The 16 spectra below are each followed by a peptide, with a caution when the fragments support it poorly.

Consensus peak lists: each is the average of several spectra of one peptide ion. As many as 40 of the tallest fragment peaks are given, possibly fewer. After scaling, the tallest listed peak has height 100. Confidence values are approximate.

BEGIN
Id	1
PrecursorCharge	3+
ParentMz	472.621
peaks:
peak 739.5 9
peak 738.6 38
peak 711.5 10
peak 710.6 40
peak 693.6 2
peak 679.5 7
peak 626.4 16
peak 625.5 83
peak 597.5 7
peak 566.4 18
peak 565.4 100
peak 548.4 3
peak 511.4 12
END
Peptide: RQLLNILGAVYR
Confidence: probable
Other contenders: n/a
Elemental formula: C64H110N20O16
Monoisotopic mass: 1414.8409 Da
Interpreted peaks: b4 at 511.4; y5-NH3 at 548.4; y5 at 565.4; a5 at 597.5; b5 at 625.5; b5 13C at 626.4; b6 at 738.6; b6 13C at 739.5

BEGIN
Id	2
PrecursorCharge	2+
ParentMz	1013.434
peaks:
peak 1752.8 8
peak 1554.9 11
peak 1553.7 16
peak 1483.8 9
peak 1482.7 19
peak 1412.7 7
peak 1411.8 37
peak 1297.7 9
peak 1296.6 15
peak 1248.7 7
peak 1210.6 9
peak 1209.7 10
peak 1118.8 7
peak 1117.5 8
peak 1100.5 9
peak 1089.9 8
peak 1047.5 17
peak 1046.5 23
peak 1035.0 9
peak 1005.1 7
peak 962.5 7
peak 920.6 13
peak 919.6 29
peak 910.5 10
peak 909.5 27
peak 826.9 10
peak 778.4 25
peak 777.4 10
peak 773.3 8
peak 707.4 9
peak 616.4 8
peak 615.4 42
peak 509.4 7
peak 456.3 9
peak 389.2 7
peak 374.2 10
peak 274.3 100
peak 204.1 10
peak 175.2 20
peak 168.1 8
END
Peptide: SNGDVAADSYHMYPEDVR
Confidence: confident
Other contenders: n/a
Elemental formula: C85H124N24O32S
Monoisotopic mass: 2024.8534 Da
Interpreted peaks: y1 at 175.2; y2 at 274.3; b4 at 374.2; y3 at 389.2; b5-NH3 at 456.3; y5 at 615.4; y5 13C at 616.4; y13++ at 777.4; y6 at 778.4; y14++ at 826.9; y7 at 909.5; y7 13C at 910.5; b10-H2O at 962.5; y8 at 1046.5; y8 13C at 1047.5; b11-NH3 at 1100.5; b11 at 1117.5; y9 at 1209.7; y9 13C at 1210.6; b12 at 1248.7; y10 at 1296.6; y10 13C at 1297.7; y11 at 1411.8; y11 13C at 1412.7; y12 at 1482.7; y12 13C at 1483.8; y13 at 1553.7; y13 13C at 1554.9; b16 at 1752.8

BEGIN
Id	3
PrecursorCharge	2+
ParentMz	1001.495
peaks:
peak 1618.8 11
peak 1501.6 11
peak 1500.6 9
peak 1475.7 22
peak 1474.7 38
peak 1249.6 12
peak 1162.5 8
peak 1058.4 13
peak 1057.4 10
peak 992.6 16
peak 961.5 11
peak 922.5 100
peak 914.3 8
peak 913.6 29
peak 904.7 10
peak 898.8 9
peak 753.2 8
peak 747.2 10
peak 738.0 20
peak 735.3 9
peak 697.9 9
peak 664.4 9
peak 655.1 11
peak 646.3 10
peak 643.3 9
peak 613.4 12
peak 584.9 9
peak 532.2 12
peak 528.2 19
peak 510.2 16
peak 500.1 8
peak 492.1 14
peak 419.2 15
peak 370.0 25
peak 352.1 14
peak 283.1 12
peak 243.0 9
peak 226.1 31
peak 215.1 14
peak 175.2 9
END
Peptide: SAPQGSPGASSGSLATNIGSGAK
Confidence: probable
Other contenders: n/a
Elemental formula: C81H136N26O33
Monoisotopic mass: 2000.9763 Da
Interpreted peaks: y5 at 419.2; b6-H2O at 510.2; b6 at 528.2; y6 at 532.2; y7 at 646.3; b8-H2O at 664.4; b9-H2O at 735.3; y17++ at 738.0; y8 at 747.2; b9 at 753.2; y10-H2O or y21-H2O++ at 913.6; y21++ at 922.5; parent-H2O++ at 992.6; y13 at 1162.5; y14 at 1249.6; y17 at 1474.7; y17 13C at 1475.7; y19 at 1618.8

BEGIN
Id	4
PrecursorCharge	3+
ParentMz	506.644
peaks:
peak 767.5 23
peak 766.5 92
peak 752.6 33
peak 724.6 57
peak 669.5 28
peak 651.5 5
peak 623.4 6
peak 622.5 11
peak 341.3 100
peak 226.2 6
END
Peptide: RGLVVNLPAEKPPK
Confidence: possible
Other contenders: n/a
Interpreted peaks: y2-H2O at 226.2; y3 at 341.3; b6-NH3 at 622.5; y6-H2O at 651.5; y6 at 669.5; b7 at 752.6; y7 at 766.5; y7 13C at 767.5

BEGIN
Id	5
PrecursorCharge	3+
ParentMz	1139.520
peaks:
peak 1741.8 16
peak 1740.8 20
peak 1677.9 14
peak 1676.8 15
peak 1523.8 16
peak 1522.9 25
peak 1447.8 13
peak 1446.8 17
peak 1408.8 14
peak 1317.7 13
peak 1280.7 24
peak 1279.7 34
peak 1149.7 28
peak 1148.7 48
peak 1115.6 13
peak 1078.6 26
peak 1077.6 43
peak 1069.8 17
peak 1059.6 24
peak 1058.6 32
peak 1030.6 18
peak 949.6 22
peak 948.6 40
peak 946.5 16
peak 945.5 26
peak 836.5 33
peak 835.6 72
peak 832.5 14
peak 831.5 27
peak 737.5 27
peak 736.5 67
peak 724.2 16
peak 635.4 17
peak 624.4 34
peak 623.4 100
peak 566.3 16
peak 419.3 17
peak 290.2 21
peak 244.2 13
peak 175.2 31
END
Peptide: SDFREPVNIGSDEMVSMNEMAEIVLGFEDR
Confidence: confident
Other contenders: n/a
Elemental formula: C144H226N38O52S3
Monoisotopic mass: 3415.5370 Da
Interpreted peaks: y1 at 175.2; y2 at 290.2; y3 at 419.3; y4 at 566.3; y5 at 623.4; y5 13C at 624.4; b5 at 635.4; b13++ at 724.2; y6 at 736.5; y6 13C at 737.5; b7 at 831.5; b7 13C at 832.5; y7 at 835.6; y7 13C at 836.5; b8 at 945.5; b8 13C at 946.5; y8 at 948.6; y8 13C at 949.6; a9 at 1030.6; b9 at 1058.6; b19++ at 1069.8; y9 at 1077.6; y9 13C at 1078.6; b10 at 1115.6; y10 at 1148.7; y10 13C at 1149.7; y11 at 1279.7; y11 13C at 1280.7; b12 at 1317.7; y12 at 1408.8; b13 at 1446.8; b13 13C at 1447.8; y13 at 1522.9; y13 13C at 1523.8; b15 at 1676.8; b15 13C at 1677.9; y15 at 1740.8; y15 13C at 1741.8

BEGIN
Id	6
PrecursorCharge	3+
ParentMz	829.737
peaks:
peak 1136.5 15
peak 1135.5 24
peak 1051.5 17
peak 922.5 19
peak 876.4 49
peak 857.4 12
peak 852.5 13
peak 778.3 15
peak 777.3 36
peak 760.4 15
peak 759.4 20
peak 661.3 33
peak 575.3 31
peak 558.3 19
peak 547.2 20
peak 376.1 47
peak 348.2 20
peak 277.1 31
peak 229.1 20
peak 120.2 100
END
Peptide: SIFQVYIEAAETM(+15.99)LVDDVADNK
Confidence: probable
Other contenders: n/a
Elemental formula: C109H171N25O39S
Monoisotopic mass: 2486.1887 Da
Interpreted peaks: imm(F) at 120.2; b3 at 348.2; y3 at 376.1; a5 at 547.2; b5-NH3 at 558.3; b5 at 575.3; y6 at 661.3; y7-NH3 at 759.4; y8-H2O at 857.4; b9 at 1051.5; y10 at 1135.5; y10 13C at 1136.5

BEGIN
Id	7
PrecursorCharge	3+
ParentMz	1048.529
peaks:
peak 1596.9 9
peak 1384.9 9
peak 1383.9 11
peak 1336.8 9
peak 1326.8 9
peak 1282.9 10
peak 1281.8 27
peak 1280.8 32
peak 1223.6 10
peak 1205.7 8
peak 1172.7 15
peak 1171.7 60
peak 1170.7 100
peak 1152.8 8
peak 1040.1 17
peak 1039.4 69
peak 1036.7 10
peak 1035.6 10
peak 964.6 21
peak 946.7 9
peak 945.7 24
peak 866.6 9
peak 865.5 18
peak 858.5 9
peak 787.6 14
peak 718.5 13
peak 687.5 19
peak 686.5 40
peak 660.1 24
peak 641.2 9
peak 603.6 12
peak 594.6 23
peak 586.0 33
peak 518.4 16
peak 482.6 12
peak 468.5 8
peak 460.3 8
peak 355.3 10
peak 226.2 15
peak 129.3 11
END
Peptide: RFGQSAAFVASTLMEYGGVPQ(+0.98)SATPESLLK
Confidence: probable
Other contenders: n/a
Elemental formula: C140H219N35O45S
Monoisotopic mass: 3142.5645 Da
Interpreted peaks: a1 or y1-H2O at 129.3; y4 at 460.3; b10++ at 518.4; y6 at 686.5; y6 13C at 687.5; b7 at 718.5; y7 at 787.6; y8 at 858.5; b8 at 865.5; b8 13C at 866.6; y9 at 945.7; y9 13C at 946.7; b9 at 964.6; b10 or b20++ at 1035.6; y11 at 1171.7; y11 13C at 1172.7; b12-H2O at 1205.7; b12 at 1223.6; b13 at 1336.8; b15 at 1596.9

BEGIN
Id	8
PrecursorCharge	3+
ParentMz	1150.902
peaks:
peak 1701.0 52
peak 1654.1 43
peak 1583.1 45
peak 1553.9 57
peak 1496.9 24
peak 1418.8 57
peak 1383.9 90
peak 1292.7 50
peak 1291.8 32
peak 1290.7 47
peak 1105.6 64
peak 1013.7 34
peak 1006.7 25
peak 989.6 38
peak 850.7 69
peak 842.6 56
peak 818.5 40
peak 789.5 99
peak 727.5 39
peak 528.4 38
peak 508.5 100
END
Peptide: RNSGLGGISFDEGQFSVFGYTTDGRDVLSQIK
Confidence: possible
Other contenders: n/a
Interpreted peaks: y9++ at 508.5; b5 at 528.4; a8 at 727.5; b9 at 842.6; y15++ at 850.7; b10 at 989.6; b13 at 1290.7; b13 13C at 1291.8; b14 at 1418.8

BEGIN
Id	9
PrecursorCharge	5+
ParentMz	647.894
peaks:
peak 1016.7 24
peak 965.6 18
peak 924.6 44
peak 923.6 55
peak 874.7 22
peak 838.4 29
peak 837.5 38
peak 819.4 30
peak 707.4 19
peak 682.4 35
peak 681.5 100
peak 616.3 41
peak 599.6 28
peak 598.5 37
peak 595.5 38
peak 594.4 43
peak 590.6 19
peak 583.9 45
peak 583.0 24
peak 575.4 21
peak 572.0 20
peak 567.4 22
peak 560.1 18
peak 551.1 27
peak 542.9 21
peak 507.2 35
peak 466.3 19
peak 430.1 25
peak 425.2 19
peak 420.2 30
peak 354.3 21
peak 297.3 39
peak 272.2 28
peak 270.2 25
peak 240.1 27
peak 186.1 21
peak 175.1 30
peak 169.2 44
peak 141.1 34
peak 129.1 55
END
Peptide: T(+79.97)NSQGHGHGHPHPSPPASPAAPAQGVSSSASSR
Confidence: unlikely
Other contenders: TNSQGHGHGHPHPS(+79.97)PPASPAAPAQGVSSSASSR, unlikely; TNS(+79.97)QGHGHGHPHPSPPASPAAPAQGVSSSASSR, unlikely; TNSQGHGHGHPHPSPPAS(+79.97)PAAPAQGVSSSASSR, unlikely
Same sequence; the site is what is uncertain.
Interpreted peaks under the best match: y1 at 175.1; y4 at 420.2; b9-H3PO4++ at 430.1; y5 at 507.2; b5-NH3 at 551.1; y12++ at 567.4; y6 at 594.4; y7 at 681.5; y7 13C at 682.4; b14-H3PO4++ at 707.4; y9 at 837.5; b18-H2O++ at 923.6; y10 at 965.6; b20++ at 1016.7

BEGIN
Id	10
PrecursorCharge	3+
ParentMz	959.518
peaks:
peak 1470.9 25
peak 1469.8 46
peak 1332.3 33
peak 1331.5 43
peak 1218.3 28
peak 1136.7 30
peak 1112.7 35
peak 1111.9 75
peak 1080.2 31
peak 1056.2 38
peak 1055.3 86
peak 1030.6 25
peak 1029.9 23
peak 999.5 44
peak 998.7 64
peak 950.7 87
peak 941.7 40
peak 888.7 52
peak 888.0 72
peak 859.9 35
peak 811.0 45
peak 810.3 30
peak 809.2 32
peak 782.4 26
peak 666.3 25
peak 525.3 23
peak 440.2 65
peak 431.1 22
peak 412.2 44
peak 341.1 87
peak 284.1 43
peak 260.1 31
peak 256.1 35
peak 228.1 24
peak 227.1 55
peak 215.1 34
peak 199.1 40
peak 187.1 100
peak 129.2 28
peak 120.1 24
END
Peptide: TIPENVLINYVGPQHVQ(+0.98)DATIEAILK
Confidence: possible
Other contenders: TIPENVLINYVGPQ(+0.98)HVQDATIEAILK, unlikely; TIPENVLIN(+0.98)YVGPQHVQDATIEAILK, unlikely; TIPEN(+0.98)VLINYVGPQHVQDATIEAILK, unlikely
Same sequence; the site is what is uncertain.
Interpreted peaks under the best match: y1-H2O at 129.2; a2 at 187.1; b2 at 215.1; y2 at 260.1; a3 at 284.1; y18+++ at 666.3; y14++ at 782.4; y15++ at 811.0; b16++ at 888.0; y20++ at 1111.9; y24++ at 1331.5

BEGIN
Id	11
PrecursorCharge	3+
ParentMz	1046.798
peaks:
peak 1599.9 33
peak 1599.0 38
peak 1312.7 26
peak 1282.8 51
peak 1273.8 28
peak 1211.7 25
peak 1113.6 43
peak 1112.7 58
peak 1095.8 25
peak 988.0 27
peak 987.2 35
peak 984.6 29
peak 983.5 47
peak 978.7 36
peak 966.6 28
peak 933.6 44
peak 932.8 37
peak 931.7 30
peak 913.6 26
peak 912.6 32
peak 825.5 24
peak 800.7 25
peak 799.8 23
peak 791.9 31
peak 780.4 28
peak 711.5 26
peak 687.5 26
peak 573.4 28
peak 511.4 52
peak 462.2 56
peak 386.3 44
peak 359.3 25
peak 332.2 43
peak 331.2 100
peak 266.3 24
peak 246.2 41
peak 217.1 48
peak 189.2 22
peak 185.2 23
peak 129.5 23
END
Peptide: SENMIDEDNVQ(+0.98)TYGNDTVEASNSIHQVK
Confidence: possible
Other contenders: SENMIDEDN(+0.98)VQTYGNDTVEASNSIHQVK, possible; SENMIDEDNVQTYGN(+0.98)DTVEASNSIHQVK, unlikely
Same sequence; the site is what is uncertain.
Interpreted peaks under the best match: a2 at 189.2; b2 at 217.1; y2 at 246.2; b3 at 331.2; b4 at 462.2; y4 at 511.4; y6 at 711.5; y7 at 825.5; y8 at 912.6; y9-NH3 at 966.6; y9 at 983.5; y9 13C at 984.6; y10 at 1112.7; y10 13C at 1113.6; y11 at 1211.7; y23-H2O++ at 1273.8; y23++ at 1282.8; y12 at 1312.7; y15 at 1599.0; y15 13C at 1599.9

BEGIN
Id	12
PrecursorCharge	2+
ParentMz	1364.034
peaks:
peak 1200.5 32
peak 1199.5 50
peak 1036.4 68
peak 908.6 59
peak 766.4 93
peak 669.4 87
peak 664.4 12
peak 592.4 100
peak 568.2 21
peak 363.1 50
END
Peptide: SM(+15.99)DAES(+79.97)PISGQISEYEDAETDNSR
Confidence: unlikely
Other contenders: S(+79.97)M(+15.99)DAESPISGQISEYEDAETDNSR, unlikely; SM(+15.99)DAESPIS(+79.97)GQISEYEDAETDNSR, unlikely; SM(+15.99)DAESPISGQIS(+79.97)EYEDAETDNSR, unlikely
Same sequence; the site is what is uncertain.
Interpreted peaks under the best match: y5 at 592.4; y9 at 1036.4; y10 or b11 at 1199.5

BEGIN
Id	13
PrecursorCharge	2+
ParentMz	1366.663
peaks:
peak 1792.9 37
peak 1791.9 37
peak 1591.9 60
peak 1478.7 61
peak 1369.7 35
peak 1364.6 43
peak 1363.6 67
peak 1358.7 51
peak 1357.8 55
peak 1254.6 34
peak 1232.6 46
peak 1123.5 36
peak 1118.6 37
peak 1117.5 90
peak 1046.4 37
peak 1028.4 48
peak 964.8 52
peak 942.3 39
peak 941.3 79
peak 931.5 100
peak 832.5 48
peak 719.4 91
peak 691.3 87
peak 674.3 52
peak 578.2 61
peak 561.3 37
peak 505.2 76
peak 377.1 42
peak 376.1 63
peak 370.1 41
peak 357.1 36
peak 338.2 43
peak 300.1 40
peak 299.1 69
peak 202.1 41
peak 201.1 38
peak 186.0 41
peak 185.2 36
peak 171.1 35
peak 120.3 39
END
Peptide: SNFNDIIHSIIDMDADVITIENSR
Confidence: confident
Other contenders: n/a
Elemental formula: C116H186N32O42S
Monoisotopic mass: 2731.3123 Da
Interpreted peaks: imm(F) at 120.3; b2 at 202.1; y3 at 376.1; y4 at 505.2; b5-NH3 at 561.3; b5 at 578.2; b6-NH3 at 674.3; b6 at 691.3; y6 at 719.4; y7 at 832.5; y8 at 931.5; b8 at 941.3; b8 13C at 942.3; b9 at 1028.4; y9 at 1046.4; y10 at 1117.5; y10 13C at 1118.6; b10-H2O at 1123.5; y11 at 1232.6; b11 at 1254.6; parent-H2O++ at 1357.8; y12 at 1363.6; y12 13C at 1364.6; b12 at 1369.7; y13 at 1478.7; y14 at 1591.9; y16 at 1791.9; y16 13C at 1792.9

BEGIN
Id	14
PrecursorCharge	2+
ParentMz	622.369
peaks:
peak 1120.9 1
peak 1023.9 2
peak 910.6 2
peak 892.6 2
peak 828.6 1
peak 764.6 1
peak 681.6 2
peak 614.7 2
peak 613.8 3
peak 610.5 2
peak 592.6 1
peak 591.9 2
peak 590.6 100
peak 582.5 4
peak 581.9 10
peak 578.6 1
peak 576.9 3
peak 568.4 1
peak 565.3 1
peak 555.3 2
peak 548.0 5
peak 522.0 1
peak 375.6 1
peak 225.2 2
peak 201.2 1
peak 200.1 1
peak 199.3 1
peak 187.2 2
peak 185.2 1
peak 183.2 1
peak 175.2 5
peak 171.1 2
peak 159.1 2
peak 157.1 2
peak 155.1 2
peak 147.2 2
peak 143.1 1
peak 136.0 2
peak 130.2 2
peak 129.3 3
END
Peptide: RLLNIAM(+15.99)QLR
Confidence: probable
Other contenders: n/a
Elemental formula: C53H98N18O14S
Monoisotopic mass: 1242.7231 Da
Interpreted peaks: a1 at 129.3; y1 at 175.2; a5 at 582.5; b6 at 681.6

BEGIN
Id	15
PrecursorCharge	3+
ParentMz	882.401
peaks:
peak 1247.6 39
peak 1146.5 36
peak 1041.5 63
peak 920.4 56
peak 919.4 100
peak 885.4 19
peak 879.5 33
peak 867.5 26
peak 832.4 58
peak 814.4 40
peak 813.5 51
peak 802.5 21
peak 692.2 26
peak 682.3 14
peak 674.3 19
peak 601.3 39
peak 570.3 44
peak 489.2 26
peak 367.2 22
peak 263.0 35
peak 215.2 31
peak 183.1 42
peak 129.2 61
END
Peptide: VEDQQNQQDDAM(+15.99)DAEVVLEEVPK
Confidence: possible
Other contenders: n/a
Interpreted peaks: y1-H2O at 129.2; y5 at 601.3; b14++ at 802.5; y7 at 813.5; b15++ at 867.5; y9 at 1041.5

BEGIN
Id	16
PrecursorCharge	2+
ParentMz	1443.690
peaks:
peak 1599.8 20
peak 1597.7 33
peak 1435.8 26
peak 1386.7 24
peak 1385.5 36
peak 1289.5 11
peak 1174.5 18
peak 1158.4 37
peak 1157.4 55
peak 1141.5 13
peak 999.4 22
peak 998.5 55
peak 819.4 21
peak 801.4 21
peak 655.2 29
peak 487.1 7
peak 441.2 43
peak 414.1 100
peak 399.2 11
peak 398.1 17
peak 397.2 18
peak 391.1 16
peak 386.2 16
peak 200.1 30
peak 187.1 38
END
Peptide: TLQALQYVQEN(+0.98)PDEVC(+57.02)PAGWKPGER
Confidence: possible
Other contenders: TLQALQ(+0.98)YVQENPDEVC(+57.02)PAGWKPGER, unlikely; TLQALQYVQ(+0.98)ENPDEVC(+57.02)PAGWKPGER, unlikely
Same sequence; the site is what is uncertain.
Interpreted peaks under the best match: a2 at 187.1; a4 at 386.2; b4-NH3 at 397.2; b4 at 414.1; y4-NH3 at 441.2; b6 at 655.2; b7-NH3 at 801.4; y10 at 1157.4; y10 13C at 1158.4; b10 at 1174.5; b11 at 1289.5; y12 at 1385.5; y14 at 1597.7

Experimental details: The sample was prepared from Zea mays. Ion dissociation was performed by HCD. MS2 resolution: low (0.5 m/z tolerance).